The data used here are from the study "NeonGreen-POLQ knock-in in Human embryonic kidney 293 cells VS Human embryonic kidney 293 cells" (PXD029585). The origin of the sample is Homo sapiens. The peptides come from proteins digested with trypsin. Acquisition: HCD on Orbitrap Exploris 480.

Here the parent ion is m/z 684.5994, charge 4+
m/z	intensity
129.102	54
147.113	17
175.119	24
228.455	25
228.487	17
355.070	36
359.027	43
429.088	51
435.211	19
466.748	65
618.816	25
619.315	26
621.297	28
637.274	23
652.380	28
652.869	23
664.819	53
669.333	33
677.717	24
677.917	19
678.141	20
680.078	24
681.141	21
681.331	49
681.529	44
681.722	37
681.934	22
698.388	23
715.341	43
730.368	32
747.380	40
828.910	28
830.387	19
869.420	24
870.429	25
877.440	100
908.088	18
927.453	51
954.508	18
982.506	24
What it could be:
#1 QVRDQQNLPYGVTPASPSGHSQGRR: fairly confident, 90%
Modified residues: none
Precursor mass error: +1.4 ppm
Explained intensity: 30%
Cleavages seen: 7 of 24
Source protein: Serine/threonine-protein kinase MARK2 (MARK2, Q7KZI7)
Protein's organism: Homo sapiens
Neutral mass: 2734.368 Da
Interpreted peaks: y1+ (175.12); y12++ (618.82); y13++ (669.33); y15++ (747.38); y16++ (828.91); y17++ (877.44); b7+ (869.42); b7++ (435.21); b8+ (982.51); a8+ (954.51); y12++ M+1 (619.32); b7+ M+1 (870.43)